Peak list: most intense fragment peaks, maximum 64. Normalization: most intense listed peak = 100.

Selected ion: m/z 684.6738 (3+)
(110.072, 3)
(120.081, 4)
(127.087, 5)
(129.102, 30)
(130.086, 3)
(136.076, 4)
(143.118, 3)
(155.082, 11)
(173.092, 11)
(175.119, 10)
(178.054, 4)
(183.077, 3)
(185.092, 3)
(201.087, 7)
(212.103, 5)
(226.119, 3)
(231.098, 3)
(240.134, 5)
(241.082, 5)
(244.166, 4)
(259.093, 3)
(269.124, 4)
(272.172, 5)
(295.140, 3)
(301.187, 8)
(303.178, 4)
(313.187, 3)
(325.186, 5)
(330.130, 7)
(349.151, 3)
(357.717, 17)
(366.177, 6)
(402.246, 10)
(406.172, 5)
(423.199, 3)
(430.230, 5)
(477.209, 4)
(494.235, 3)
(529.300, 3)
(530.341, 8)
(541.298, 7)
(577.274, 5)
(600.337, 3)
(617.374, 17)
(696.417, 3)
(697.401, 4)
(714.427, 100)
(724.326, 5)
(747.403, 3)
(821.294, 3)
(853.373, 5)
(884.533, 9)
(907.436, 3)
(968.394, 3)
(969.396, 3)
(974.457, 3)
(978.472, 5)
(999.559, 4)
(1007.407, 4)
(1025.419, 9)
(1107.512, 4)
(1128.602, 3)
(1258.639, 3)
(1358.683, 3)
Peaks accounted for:
175.119	y1
303.178	y2
402.246	y3
530.341	y4
617.374	y5
714.427	y6
357.717	y6^2+
884.533	y8
999.559	y9
1128.602	y10
1358.683	y12
201.087	b2
696.417	y6-18
697.401	y6-17
183.077	b2-18
173.092	a2
127.087	internal PG-28
155.082	internal PG
185.092	internal PS
212.103	internal PN
226.119	internal APG
231.098	internal TE
241.082	internal EE-18
259.093	internal EE
269.124	internal GPN
313.187	internal PSK
366.177	internal PGPN
423.199	internal PGPNG
494.235	internal PGPNGA
Suggested sequence: EAPGPNGATEEDGIPSKVQR (0.99)
Modifications: none
Calculated mass: 2050.9920 Da
Backbone bonds with an ion: 11 of 19
Protein match: Choline-phosphate cytidylyltransferase A (Pcyt1a, P49586)
Location: 17-36
Organism: Mus musculus
Precursor neutral mass: 2051.000 Da
Residues the ladder does not order: E1-A2, P3-A8, T9-E10, G13-I14

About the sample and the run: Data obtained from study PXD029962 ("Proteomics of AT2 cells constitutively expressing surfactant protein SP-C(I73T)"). The sample originates from Mus musculus. Sample details: strain: C57BL/6J; material: isolated lung alveolar type 2 cells; genotype: wild type (WT/CreERT). Digestion enzyme: trypsin. Tandem mass spectra were obtained on Q Exactive HF by means of HCD fragmentation.